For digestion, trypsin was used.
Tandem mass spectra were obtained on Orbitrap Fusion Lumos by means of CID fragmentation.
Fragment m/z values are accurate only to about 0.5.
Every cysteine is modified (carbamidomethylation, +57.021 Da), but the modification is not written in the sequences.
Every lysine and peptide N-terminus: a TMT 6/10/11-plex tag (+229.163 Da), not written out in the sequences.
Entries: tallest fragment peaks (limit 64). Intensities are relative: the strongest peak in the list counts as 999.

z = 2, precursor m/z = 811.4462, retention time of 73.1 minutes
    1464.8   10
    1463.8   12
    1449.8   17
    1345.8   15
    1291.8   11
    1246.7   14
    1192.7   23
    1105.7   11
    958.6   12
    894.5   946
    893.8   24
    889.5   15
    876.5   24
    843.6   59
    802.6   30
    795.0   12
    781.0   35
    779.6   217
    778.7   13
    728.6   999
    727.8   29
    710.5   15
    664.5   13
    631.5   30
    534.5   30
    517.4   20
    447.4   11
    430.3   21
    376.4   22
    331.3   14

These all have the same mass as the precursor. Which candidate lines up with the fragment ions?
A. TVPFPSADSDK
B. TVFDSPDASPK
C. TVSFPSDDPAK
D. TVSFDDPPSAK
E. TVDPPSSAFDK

Answer: D
Count of matched b and y ions: 6 for A, 10 for B, 11 for C, 17 for D and 6 for E.

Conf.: confident, 99%
Peak identities: 331.3: b_1 | 376.4: y_1 | 447.4: y_2 | 534.5: y_3 | 631.5: y_4 | 664.5: b_4 | 710.5: y_5-H2O | 728.6: y_5 | 779.6: b_5 | 802.6: prec-H2O++ | 843.6: y_6 | 876.5: b_6-H2O | 894.5: b_6 | 1192.7: y_9 | 1246.7: b_10